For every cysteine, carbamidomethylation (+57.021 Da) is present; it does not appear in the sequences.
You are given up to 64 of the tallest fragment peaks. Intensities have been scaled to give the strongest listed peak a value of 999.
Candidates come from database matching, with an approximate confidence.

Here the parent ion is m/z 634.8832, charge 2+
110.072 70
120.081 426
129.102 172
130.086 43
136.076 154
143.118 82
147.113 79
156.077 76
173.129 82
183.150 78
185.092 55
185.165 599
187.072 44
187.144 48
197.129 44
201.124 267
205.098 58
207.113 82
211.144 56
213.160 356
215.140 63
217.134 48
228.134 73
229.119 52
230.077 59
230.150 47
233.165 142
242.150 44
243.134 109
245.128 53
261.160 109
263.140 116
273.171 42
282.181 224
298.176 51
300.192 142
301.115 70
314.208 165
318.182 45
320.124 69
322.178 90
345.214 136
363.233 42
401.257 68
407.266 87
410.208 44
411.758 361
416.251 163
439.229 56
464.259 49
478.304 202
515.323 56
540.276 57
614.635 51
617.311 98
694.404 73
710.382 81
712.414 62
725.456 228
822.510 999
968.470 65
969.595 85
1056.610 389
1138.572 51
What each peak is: 147.113 is y1 | 345.214 is y3 | 416.251 is y4 | 515.323 is y5 | 725.456 is y7 | 363.233 is y7(2+) | 822.510 is y8 | 411.758 is y8(2+) | 1056.610 is y10 | 213.160 is b2 | 300.192 is b3 | 129.102 is y1-H2O | 130.086 is y1-NH3 | 230.150 is y2-H2O | 282.181 is b3-H2O | 185.165 is a2 | 173.129 is internal LS-CO | 183.150 is internal PL-CO | 201.124 is internal LS | 211.144 is internal PL | 217.134 is internal FP-CO | 245.128 is internal FP | 407.266 is internal PPLV | 478.304 is internal PPLVA | 120.081 is immonium F
Shortlist: {"VLSFPPLVAPTK": "confident"}
Modifications: none; Molecular formula: C62H101N13O15; Monoisotopic mass: 1267.7540 Da; Precursor error: -1.7 ppm; Bond coverage: 8 of 11; Protein's organism: Saccharomyces cerevisiae; Precursor neutral mass: 1267.752 Da; Cleavage: one end was not made by the enzyme

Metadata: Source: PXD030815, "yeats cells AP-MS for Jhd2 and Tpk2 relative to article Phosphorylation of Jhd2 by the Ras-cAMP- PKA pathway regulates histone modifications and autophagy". The sample comes from Saccharomyces cerevisiae. Conditions of this sample: material: affinity-purified protein complexes from cell lysate; medium: YPD rich medium; time: grown to OD600 1.0; extract: anti-FLAG or IgG bead affinity purification, on-bead trypsin digest. Digestion: trypsin. The fragmentation method was HCD, and the measurements were made on Q Exactive HF.